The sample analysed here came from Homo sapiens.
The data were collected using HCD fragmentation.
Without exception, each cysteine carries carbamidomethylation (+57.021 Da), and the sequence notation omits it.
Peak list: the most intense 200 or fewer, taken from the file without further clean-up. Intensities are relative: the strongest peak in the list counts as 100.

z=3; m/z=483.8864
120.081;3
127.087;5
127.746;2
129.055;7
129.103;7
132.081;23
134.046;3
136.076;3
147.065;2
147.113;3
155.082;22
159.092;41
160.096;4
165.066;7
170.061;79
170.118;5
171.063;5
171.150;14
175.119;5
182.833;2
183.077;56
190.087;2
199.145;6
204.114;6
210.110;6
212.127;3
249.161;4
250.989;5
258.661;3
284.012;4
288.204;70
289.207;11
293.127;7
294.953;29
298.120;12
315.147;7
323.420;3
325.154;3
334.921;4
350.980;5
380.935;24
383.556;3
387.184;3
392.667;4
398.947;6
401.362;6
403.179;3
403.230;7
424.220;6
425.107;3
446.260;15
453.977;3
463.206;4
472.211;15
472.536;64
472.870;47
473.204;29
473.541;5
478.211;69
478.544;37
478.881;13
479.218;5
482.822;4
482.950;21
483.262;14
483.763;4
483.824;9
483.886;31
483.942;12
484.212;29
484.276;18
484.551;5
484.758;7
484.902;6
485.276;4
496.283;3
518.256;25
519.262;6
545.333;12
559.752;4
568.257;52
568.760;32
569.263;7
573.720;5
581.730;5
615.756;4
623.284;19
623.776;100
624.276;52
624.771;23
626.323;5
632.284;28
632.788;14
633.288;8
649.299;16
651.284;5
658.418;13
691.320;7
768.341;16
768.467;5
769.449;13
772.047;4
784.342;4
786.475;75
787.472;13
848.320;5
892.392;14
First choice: WQDKDQMDDLR
Est. probability: 99%
Formula: C60H92N18O22S
Precursor error: +1.3 ppm
Backbone bonds with an ion: 8 of 10
Organism: Homo sapiens
Residues whose order the peaks leave open: D3-K4, D5-Q6
Assignments: immonium W at 159.092; immonium W isotope at 160.096; y1 at 175.119; y2 at 288.204; y2 isotope at 289.207; b2-NH3 at 298.120; b2 at 315.147; y5++ at 325.154; b6-NH3++ at 392.667; y3 at 403.230; precursor-NH3+++ at 478.211; precursor-NH3+++ isotope at 478.544; precursor-NH3+++ 2nd isotope at 478.881; precursor-NH3+++ 3rd isotope at 479.218; precursor+++ at 483.886; y4 at 518.256; y4 isotope at 519.262; y9-NH3++ at 559.752; y9++ at 568.257; y9++ isotope at 568.760; y9++ 2nd isotope at 569.263; b9++ at 581.730; y10-H2O++ at 623.284; y10-NH3++ at 623.776; y10-NH3++ isotope at 624.276; y10++ at 632.284; y10++ isotope at 632.788; y10++ 2nd isotope at 633.288; y5 at 649.299; y7 at 892.392